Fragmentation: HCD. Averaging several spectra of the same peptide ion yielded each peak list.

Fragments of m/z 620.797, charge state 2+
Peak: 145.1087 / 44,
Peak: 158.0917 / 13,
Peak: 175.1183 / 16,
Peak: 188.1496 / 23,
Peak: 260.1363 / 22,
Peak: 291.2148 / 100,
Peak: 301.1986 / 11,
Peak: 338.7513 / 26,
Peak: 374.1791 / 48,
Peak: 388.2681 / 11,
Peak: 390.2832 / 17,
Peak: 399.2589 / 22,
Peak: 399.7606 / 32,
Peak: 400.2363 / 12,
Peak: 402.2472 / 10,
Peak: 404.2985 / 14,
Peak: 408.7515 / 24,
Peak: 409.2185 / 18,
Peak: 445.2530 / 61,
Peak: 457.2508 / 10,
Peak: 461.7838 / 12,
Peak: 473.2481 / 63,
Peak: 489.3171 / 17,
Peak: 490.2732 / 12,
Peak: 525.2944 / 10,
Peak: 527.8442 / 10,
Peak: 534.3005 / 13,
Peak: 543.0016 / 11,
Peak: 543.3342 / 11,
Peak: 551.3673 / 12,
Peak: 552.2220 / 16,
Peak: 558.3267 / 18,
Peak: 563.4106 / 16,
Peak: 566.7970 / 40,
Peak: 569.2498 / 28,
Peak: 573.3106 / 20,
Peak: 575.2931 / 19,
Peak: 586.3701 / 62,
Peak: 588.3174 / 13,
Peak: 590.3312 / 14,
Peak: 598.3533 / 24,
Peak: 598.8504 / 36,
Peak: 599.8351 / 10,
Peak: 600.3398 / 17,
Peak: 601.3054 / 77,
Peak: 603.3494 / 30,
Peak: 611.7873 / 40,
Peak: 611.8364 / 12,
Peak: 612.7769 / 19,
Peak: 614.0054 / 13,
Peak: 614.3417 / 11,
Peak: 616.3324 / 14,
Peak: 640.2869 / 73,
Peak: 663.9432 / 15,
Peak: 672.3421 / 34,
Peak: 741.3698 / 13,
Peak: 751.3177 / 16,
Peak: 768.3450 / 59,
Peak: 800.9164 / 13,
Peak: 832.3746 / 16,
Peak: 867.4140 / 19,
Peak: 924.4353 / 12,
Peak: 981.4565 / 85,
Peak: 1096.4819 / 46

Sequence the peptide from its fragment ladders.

From precursor m/z 620.797 and charge 2+, the neutral mass comes to 1239.579 Da.

The y series is read from the C-terminus and starts from water plus a proton (19.018):
y1 175.1183: +156.1005 = R
y3 409.2185: +234.1002 = a gap that could be A + Y, or F + S, or H + P
y 569.2498: +160.0313 = a gap that could be C + G
y 640.2869: +71.0371 = A
y 768.3450: +128.0581 = Q
y 867.4140: +99.0690 = V
y 924.4353: +57.0213 = G
y 981.4565: +57.0212 = G
Taking the last y ion from MH+ leaves 259.13 = D with the terminal +144.10

In the b series, reading runs from the N-terminus and begins at a proton (1.007):
b1 260.1363: +259.1290 = D with the terminal +144.10
b 374.1791: +114.0428 = tentatively N, or G + G
b 473.2481: +99.0690 = V
b 601.3054: +128.0573 = Q
b 672.3421: +71.0367 = A
b 832.3746: +160.0325 = a gap that could be C + G
(MH+ - H2O) less the final b ion: 390.20 = an unassigned stretch

Partial sequence: (+144.10)-DGGVQA<160.0325><234.1002>R.

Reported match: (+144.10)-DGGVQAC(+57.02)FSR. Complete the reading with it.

C(+57.02) accounts for the 160.0325 gap (calc. 160.031).
FS accounts for the 234.1002 gap (calc. 234.100).
Peptide mass: 1239.579 Da (calculated).

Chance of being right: 99%
Peak assignments:
145.1087,cleaved tag
158.0917,y1-NH3
175.1183,y1
260.1363,b1
374.1791,b3
409.2185,y3
445.2530,a4
473.2481,b4
552.2220,y4-NH3
569.2498,y4
573.3106,a5
601.3054,b5
611.7873,precursor-H2O^2
640.2869,y5
672.3421,b6
751.3177,y6-NH3
768.3450,y6
832.3746,b7
867.4140,y7
924.4353,y8
981.4565,y9